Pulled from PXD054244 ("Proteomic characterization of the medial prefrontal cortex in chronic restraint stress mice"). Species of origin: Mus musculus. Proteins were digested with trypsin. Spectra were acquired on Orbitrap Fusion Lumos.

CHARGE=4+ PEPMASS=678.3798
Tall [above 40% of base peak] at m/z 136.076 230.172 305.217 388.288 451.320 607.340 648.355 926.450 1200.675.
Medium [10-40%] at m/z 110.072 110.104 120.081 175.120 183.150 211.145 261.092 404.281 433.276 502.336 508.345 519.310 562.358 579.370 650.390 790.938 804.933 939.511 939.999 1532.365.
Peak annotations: 451.320 -> y1+, 579.370 -> y2+, 404.281 -> b1+, 519.310 -> b2+, 648.355 -> b3+, 926.450 -> b5+, 804.933 -> b8++, 562.358 -> y2-NH3+, 136.076 -> imm. Y, 305.217 -> tag ion
Suggested sequence: (+304.21)-VDEYDYSK(+304.21)PIQGQQK(+304.21)
Probability correct: 99%
Modified residues: a TMTpro tag on the N-terminus, a TMTpro tag on K8 and a TMTpro tag on K15 | Precursor mass error: +3.9 ppm | Intensity explained: 44% | Bonds covered: 7 of 14 | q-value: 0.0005